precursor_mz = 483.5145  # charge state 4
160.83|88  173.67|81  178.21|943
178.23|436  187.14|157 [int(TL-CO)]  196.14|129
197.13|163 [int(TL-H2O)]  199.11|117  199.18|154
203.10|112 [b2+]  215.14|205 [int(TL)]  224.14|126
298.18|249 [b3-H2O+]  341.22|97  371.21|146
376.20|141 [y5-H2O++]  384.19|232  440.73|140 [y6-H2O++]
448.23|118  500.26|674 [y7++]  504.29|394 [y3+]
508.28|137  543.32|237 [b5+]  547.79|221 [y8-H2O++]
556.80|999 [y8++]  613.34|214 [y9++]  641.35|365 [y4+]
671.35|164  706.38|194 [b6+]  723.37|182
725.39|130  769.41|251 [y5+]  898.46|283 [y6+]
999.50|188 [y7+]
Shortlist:
#1 TTLLNYILTEQHSK(gg)R (99%)
Explained intensity: 61% | Cleavages seen: 9 of 14 | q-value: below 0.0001

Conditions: Sample from Homo sapiens. The digesting enzyme was trypsin. Measured on Orbitrap Fusion Lumos (HCD).